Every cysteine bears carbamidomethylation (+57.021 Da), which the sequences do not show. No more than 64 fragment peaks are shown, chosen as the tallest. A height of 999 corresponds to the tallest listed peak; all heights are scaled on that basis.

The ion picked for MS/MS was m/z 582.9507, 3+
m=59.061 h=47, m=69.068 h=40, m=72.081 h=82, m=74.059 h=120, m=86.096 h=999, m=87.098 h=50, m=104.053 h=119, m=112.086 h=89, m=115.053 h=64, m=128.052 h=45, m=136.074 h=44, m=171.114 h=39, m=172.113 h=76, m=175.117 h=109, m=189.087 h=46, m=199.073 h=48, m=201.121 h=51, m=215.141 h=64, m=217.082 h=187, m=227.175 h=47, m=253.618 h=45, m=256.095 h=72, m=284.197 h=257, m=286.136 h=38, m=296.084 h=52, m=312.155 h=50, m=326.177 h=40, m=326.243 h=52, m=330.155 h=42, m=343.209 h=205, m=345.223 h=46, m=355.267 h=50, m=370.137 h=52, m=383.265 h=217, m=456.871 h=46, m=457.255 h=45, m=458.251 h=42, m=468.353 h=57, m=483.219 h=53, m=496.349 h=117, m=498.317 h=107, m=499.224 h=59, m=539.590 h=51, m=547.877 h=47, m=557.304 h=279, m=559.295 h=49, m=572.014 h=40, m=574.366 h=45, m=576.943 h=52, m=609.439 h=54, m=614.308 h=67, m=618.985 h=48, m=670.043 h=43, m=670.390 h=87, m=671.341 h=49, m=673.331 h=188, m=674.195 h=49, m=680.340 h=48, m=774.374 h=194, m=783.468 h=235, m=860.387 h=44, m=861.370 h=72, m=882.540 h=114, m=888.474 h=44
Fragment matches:
- 74.06: T immonium
- 86.10: L/I immonium
- 87.10: L/I immonium 13C
- 104.05: M immonium
- 112.09: R-17 immonium
- 175.12: y1
- 326.18: y3-17
- 343.21: y3
- 370.14: b5-18
- 457.26: y4
- 483.22: b6-18
- 576.94: precursor-18^3
- 614.31: b7
- 671.34: y12-18^2
- 673.33: y6
- 680.34: y12^2
- 774.37: y7
- 860.39: b9
Candidates:
- GGGSELLDMLTDTNPAR (confident)
Formula: C71H119N21O28S
Calculated mass: 1745.8254 Da
Error: +2.8 ppm
Share of listed intensity explained: 42%
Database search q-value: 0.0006
From protein: Respiratory nitrate reductase subunit beta (narH, I3R9M8)
Organism: Haloferax mediterranei
Residues the ladder does not order: G1-E5, D8-M9, D12-T13, P15-A16

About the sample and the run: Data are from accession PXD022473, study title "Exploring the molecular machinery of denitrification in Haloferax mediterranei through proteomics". Material from Haloferax mediterranei ATCC 33500 was analysed. Recorded for this sample: strain: R-4 (ATCC 33500); material: membrane fraction (detergent micelles); genotype: wild type; treatment: anaerobic with 50 mM nitrate (denitrifying); time: 6 days anaerobic incubation; medium: 20% salt water with 0.5% yeast extract; extract: Triton X-100 solubilised membrane proteins; method: reversed-phase peptide LC, positive ESI QTOF, Auto MS/MS. The protease used was trypsin. For these spectra the fragmentation method was CID.